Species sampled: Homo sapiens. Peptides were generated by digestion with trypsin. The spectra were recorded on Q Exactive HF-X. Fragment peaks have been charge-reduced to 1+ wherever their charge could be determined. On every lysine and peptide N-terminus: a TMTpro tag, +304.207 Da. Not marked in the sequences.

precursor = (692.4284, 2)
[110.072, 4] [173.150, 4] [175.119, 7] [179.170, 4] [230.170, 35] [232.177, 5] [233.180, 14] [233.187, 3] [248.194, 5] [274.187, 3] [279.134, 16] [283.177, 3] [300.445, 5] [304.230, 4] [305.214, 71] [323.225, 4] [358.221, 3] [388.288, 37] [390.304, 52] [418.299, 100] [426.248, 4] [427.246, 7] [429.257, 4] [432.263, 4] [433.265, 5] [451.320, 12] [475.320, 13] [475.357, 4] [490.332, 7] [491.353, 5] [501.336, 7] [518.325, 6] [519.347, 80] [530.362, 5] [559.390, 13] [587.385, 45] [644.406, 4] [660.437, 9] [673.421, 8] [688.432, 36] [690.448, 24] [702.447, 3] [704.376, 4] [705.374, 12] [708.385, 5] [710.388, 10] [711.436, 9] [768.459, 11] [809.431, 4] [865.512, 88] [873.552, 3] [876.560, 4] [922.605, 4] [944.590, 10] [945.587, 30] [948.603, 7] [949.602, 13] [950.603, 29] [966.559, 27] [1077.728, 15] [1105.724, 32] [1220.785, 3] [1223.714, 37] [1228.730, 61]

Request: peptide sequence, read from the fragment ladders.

Precursor at m/z 692.4284 and 2+, hence neutral mass 1382.842 Da.

With water plus a proton (19.018) as the starting point, the y ladder from the C-terminus reads:
y2 279.134: +260.116 = tentatively L/I + M(+15.99), or P + Y, order unknown
y3 711.436: +432.302 = K(+304.21)
y4 768.459: +57.023 = G
y5 865.512: +97.053 = P
y6 966.559: +101.047 = T
Going from the last y ion to the whole peptide (MH+): 417.29 = L/I with the terminal +304.21

With a proton (1.007) as the starting point, the b ladder from the N-terminus reads:
b1 418.299: +417.292 = L/I with the terminal +304.21
b2 519.347: +101.048 = T
b4 673.421: +154.074 = tentatively G + P, order unknown
b5 1105.724: +432.303 = K(+304.21)
Last b ion to MH+ minus water: 260.11 = tentatively L/I + M(+15.99), or P + Y, order unknown

Result: LTPGK{260.116}, incomplete where a mass is shown. Any L could be I.

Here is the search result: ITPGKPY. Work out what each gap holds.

260.116: PY, 260.116 by calculation
The peptide's calculated mass is 1382.842 Da.

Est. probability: 95%
Interpreted peaks:
279.134 y2
305.214 intact tag
390.304 a1
418.299 b1
491.353 a2
501.336 b2-H2O
519.347 b2
587.385 int PGK
673.421 b4
688.432 int TPGK
711.436 y3
768.459 y4
865.512 y5
966.559 y6
1077.728 a5
1105.724 b5